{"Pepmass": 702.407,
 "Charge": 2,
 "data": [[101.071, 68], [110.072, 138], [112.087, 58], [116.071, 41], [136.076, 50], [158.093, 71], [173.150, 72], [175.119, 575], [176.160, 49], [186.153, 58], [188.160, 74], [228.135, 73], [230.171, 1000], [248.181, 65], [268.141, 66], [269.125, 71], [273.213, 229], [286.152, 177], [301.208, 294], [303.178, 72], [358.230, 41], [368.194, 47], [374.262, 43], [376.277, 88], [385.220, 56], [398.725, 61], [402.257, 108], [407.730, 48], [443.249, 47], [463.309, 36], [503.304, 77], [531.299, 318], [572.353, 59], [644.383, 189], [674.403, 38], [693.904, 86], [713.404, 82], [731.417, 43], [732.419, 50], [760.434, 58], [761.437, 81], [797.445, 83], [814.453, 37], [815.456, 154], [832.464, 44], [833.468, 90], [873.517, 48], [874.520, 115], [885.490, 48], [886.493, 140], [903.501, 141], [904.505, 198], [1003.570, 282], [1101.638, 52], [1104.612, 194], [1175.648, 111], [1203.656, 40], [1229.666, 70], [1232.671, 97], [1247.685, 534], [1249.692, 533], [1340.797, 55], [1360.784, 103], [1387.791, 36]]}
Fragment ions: 175.119 y1 | 303.178 y2 | 572.353 y5 | 760.434 y7 | 873.517 y8 | 301.208 b1 | 402.257 b2 | 531.299 b3 | 644.383 b4 | 731.417 b5 | 832.464 b6 | 903.501 b7 | 1101.638 b9 | 158.093 y1-NH3 | 286.152 y2-NH3 | 385.220 y3-NH3 | 713.404 b5-H2O | 814.453 b6-H2O | 885.490 b7-H2O | 273.213 a1 | 374.262 a2 | 503.304 a3 | 101.071 Q immonium | 112.087 R-NH3 immonium | 230.171 intact tag
Top hit: (+229.16)-ATEISTAVVQR 0.99
PTMs: a TMT 6/10/11-plex tag on the N-terminus | Share of listed intensity explained: 48% | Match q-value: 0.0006 | Protein match: Formin-binding protein 4 (FNBP4, Q8N3X1) | Species: Homo sapiens

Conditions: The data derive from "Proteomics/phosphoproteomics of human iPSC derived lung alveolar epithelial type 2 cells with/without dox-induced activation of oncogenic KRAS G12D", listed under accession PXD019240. The sample analysed here came from Homo sapiens. Sample details: strain: iPSC line with NKX2-1 GFP and SFTPC tdTomato reporters; material: iPSC-derived alveolar epithelial type 2 cells; genotype: doxycycline-inducible KRAS G12D in AAVS1; extract: whole proteome; tmt mix: doxycycline vs vehicle. Enzyme used for proteolysis: trypsin. Instrument | Q Exactive HF-X. The peak lists were processed by MaxQuant, which moves fragments of known charge to their 1+ m/z.